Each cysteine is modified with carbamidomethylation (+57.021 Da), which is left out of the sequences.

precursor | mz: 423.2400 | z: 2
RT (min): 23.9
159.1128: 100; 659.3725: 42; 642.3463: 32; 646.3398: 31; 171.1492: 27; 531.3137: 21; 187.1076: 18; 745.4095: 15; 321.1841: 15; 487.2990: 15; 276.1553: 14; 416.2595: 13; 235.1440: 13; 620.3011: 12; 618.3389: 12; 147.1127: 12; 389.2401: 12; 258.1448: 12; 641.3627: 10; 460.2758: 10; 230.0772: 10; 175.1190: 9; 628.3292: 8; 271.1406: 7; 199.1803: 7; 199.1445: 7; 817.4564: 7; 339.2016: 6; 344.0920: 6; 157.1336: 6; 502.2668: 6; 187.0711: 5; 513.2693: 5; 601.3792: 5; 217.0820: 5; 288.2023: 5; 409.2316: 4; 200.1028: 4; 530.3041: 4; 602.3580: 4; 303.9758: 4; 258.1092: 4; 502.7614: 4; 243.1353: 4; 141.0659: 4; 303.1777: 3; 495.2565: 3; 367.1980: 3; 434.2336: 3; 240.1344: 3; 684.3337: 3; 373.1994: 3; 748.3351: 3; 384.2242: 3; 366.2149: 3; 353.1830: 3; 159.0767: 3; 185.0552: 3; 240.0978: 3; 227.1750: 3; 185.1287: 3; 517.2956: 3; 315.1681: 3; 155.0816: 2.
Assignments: {"147.1127": "y1+ +K", "276.1553": "y2+ +E", "389.2401": "y3+ +I", "460.2758": "y4+ +A", "531.3137": "y5+ +A", "659.3725": "y6+ +Q", "187.1076": "b2+ +SV", "315.1681": "b3+ +Q", "258.1448": "y2-H2O+", "641.3627": "y6-H2O+", "642.3463": "y6-NH3+", "321.1841": "y6-H2O++", "159.1128": "a2+", "157.1336": "int AI-CO", "185.1287": "int AI", "200.1028": "int QA", "243.1353": "int IE", "271.1406": "int QAA", "384.2242": "int QAAI"}
Top hit: SVQAAIEK 99%
Modified residues: none | Molecular formula: C36H64N10O13 | Precursor error: +0.0 ppm | Cleavages seen: 6 of 7 | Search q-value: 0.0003 | Precursor neutral mass: 844.465 Da

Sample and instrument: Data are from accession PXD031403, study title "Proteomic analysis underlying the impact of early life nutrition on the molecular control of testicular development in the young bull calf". Sample from Bos taurus. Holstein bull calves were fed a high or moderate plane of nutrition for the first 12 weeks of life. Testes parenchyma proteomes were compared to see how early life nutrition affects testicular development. Digested with trypsin. Note that the data were acquired on Q Exactive with HCD fragmentation.